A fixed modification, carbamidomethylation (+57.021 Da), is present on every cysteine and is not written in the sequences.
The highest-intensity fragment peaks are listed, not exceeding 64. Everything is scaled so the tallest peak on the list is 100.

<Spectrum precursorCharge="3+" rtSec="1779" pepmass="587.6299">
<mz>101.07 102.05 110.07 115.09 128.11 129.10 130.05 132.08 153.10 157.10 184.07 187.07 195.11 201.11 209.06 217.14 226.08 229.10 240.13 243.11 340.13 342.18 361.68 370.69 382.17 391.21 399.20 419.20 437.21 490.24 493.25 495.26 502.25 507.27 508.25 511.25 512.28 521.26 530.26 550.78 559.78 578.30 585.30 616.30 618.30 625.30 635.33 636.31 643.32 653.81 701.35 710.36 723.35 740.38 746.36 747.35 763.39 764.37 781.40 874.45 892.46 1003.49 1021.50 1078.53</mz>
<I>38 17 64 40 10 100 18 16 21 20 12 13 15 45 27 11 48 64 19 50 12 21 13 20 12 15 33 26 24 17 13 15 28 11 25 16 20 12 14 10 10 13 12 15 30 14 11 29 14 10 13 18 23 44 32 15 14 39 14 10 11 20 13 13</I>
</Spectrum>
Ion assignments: none
Potential peptides: no peptide assigned
Neutral mass: 1759.868 Da

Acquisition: In terms of species, the sample is from Homo sapiens. Sample conditions: material: ancient tooth. Peptides were produced with trypsin as the protease. Spectra from Orbitrap Exploris 480.